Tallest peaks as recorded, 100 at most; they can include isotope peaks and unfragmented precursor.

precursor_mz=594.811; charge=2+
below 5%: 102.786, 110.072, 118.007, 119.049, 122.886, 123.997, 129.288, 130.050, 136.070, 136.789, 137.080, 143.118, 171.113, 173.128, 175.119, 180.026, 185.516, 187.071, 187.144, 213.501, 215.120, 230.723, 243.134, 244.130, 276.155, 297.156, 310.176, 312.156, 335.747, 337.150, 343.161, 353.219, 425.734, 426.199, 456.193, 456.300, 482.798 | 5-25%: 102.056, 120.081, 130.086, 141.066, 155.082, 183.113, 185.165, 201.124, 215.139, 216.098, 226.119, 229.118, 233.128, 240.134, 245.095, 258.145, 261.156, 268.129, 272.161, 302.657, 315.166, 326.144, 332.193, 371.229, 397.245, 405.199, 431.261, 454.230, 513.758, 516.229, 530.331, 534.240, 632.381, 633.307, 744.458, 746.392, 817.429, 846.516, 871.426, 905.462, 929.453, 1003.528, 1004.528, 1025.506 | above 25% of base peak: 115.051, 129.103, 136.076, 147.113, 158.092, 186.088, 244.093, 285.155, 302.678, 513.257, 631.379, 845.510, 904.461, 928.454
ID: NAVSALVEEEK (0.99)
Modified residues: none
Molecular formula: C50H85N13O20
Monoisotopic mass: 1187.6034 Da
Share of listed intensity explained: 34%
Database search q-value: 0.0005
Neutral mass: 1187.607 Da
Residues whose order the peaks leave open: N1-A2
Annotated peaks: 147.113 -> y1 | 276.155 -> y2 | 405.199 -> y3 | 534.240 -> y4 | 633.307 -> y5 | 746.392 -> y6 | 817.429 -> y7 | 904.461 -> y8 | 1003.528 -> y9 | 186.088 -> b2 | 285.155 -> b3 | 129.103 -> y1-H2O | 130.086 -> y1-NH3 | 258.145 -> y2-H2O | 516.229 -> y4-H2O | 268.129 -> b3-NH3 | 426.199 -> b5-NH3 | 158.092 -> a2 | 272.161 -> int(SAL) | 371.229 -> int(VSAL) | 102.056 -> immonium E | 905.462 -> y8 isotope | 1004.528 -> y9 isotope

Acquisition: Conditions of this sample: organism: mouse gut metagenome; material: faeces. Digestion enzyme: trypsin. How were the spectra acquired? On Q Exactive HF, using HCD.